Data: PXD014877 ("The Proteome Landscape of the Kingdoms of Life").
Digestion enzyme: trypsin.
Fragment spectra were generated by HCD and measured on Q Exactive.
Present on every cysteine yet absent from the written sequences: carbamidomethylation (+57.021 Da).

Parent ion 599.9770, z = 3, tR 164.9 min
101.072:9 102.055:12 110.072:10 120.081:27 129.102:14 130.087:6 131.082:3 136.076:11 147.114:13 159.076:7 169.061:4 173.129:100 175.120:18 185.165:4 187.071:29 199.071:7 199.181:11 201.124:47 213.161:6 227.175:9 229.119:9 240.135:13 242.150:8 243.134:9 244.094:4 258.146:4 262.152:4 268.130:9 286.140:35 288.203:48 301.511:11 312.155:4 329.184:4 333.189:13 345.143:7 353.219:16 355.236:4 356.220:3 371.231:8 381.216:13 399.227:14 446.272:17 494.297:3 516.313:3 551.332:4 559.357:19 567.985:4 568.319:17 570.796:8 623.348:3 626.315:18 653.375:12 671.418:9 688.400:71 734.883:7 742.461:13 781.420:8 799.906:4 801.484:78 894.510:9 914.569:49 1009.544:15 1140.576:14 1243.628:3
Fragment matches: 101.072 = imm Q, 102.055 = imm E, 110.072 = imm H, 173.129 = a2+, 175.120 = y1+, 201.124 = b2+, 288.203 = y2+, 312.155 = b3-H2O+, 329.184 = SLQ internal, 516.313 = y4+, 570.796 = y9++, 626.315 = y10-NH3++, 653.375 = y5+, 734.883 = y12++, 894.510 = y7+, 1009.544 = y8+, 1140.576 = y9+
Peptide: SLESLQMDLQHLDIR, 99%
Modifications: none
Bonds covered: 9 of 14
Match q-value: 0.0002
Organism: Gallus gallus
Observed mass: 1796.909 Da
Order not shown by the fragments: S1-L2, S4-Q6, L9-Q10, L12-D13